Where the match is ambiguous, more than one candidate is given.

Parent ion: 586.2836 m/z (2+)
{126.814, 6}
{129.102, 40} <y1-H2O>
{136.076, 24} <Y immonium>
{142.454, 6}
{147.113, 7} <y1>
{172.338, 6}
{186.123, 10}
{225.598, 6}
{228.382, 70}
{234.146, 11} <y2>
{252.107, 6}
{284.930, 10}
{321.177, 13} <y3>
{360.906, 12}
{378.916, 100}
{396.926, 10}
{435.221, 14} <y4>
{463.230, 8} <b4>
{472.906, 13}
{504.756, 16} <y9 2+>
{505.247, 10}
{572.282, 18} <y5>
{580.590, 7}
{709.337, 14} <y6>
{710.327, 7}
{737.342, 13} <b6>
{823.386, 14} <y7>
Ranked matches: {"YGKNHHNSSK": 0.99}
Modifications: none
Error: -0.3 ppm
Protein: Filaggrin (FLG, P20930)
Location: 173-182
Species: Homo sapiens
Observed mass: 1170.553 Da

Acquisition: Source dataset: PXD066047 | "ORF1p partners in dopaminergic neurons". The study's record names Homo sapiens and Mus musculus. The study identifies protein partners of endogenous LINE-1 ORF1p in differentiated dopaminergic neurons (human LUHMES and mouse MN9D) by immunoprecipitation with ORF1p antibodies versus rabbit IgG control, followed by quantitative LC-MS/MS. Sample details: material: differentiated dopaminergic neurons. Digested with trypsin. The instrument was Orbitrap Exploris 480, and the fragmentation method was HCD.